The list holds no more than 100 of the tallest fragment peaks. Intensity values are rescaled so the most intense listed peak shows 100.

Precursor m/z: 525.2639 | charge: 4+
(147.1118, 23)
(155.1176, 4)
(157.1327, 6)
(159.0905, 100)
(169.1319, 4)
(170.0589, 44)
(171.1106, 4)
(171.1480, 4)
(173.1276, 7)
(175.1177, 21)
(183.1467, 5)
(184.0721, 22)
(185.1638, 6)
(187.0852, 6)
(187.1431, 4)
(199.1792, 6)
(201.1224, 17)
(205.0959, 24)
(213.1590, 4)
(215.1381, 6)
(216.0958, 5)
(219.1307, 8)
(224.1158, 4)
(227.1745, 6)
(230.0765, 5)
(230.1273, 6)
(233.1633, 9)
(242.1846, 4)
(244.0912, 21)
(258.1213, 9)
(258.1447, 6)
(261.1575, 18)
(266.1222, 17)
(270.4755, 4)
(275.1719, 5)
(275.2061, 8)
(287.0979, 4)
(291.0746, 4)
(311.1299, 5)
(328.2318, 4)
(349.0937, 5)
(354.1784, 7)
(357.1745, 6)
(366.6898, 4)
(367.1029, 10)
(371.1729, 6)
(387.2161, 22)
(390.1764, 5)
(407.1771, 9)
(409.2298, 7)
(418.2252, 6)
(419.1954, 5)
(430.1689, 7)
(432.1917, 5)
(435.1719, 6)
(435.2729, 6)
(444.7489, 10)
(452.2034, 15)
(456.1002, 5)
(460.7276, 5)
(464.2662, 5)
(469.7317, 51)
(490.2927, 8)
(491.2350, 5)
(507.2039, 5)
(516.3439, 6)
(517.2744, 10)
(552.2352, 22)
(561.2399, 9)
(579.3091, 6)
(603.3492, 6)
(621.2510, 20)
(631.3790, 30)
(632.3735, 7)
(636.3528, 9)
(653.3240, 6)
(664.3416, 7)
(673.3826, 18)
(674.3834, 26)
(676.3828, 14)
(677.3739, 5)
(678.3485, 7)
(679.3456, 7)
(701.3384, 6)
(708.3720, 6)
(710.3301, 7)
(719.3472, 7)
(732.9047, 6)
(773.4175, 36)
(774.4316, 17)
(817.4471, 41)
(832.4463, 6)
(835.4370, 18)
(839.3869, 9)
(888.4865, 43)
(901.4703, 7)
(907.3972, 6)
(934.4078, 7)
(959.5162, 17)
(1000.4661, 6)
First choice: WAGHWLGDNTAAWDQLKK at M+1
Posterior probability: 90%
Modifications: none
Chemical formula: C97H137N27O26
Calculated monoisotopic mass: 2096.0228 Da
Cleavages seen: 9 of 17
Protein match: Maltase-glucoamylase (MGAM, O43451)
Organism: Homo sapiens
Neutral mass: 2097.026 Da (M+1 peak)
Order not shown by the fragments: W1-A2, G3-H4, W5-T10, Q15-L16
Peak annotations: 147.1118 -> y1, 275.2061 -> y2, 516.3439 -> y4, 631.3790 -> y5, 817.4471 -> y6, 409.2298 -> y6++, 888.4865 -> y7, 444.7489 -> y7++, 959.5162 -> y8, 460.7276 -> y16++++, 258.1213 -> b2, 452.2034 -> b4, 579.3091 -> y10-NH3++, 561.2399 -> b10-NH3++, 230.1273 -> a2, 266.1222 -> AGH internal, 287.0979 -> GDN internal, 357.1745 -> DQL internal, 430.1689 -> WDQ internal, 159.0905 -> immonium W

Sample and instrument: The sample was sourced from Homo sapiens. Cleavage enzyme: trypsin. Fragmentation used: HCD.